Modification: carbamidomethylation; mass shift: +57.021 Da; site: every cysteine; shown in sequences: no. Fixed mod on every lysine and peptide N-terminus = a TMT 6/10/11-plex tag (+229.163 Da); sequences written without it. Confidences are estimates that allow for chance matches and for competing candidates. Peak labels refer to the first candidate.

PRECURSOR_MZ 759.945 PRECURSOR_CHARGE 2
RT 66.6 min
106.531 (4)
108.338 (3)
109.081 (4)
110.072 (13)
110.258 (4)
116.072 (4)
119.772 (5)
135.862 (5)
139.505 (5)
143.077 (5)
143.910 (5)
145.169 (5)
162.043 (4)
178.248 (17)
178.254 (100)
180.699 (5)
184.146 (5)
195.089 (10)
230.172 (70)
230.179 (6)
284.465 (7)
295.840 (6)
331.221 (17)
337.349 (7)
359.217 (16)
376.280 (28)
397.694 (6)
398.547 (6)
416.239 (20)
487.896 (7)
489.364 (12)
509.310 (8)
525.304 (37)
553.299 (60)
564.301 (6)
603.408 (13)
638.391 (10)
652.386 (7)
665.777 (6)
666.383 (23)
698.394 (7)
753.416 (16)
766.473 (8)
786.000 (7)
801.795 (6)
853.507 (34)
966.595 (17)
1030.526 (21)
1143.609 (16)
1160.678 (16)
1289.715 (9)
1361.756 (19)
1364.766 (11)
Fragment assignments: 230.172 whole tag, 553.299 b(3)+, 525.304 a(3)+, 853.507 y(5)+, 376.280 y(1)+, 666.383 b(4)+, 1030.526 b(7)+, 416.239 b(2)+, 331.221 a(1)+, 966.595 y(6)+, 1143.609 b(8)+, 1160.678 y(8)+, 753.416 b(5)+, 359.217 b(1)+, 603.408 y(3)+, 110.072 imm H, 489.364 y(2)+, 638.391 a(4)+, 195.089 GH internal, 766.473 y(4)+
Potential peptides:
  EGHISYNIK	0.99
Calculated monoisotopic mass: 1517.8608 Da
Share of listed intensity explained: 60%
Backbone bonds with an ion: 8 of 8
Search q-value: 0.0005
Protein: Adenine deaminase (ade, B8FPU4)
Location: 280-288
Protein's organism: Desulfitobacterium hafniense
Residues the ladder does not order: none

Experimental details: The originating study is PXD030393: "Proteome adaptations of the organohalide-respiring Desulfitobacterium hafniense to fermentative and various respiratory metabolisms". Material from Desulfitobacterium hafniense DCB-2 was analysed. Recorded for this sample: strain: DCB-2; material: cells; extract: OFF-Gel peptide fraction; fraction: 09. The peptides come from proteins digested with trypsin. MS2 spectra: HCD, acquired on Orbitrap Fusion Lumos.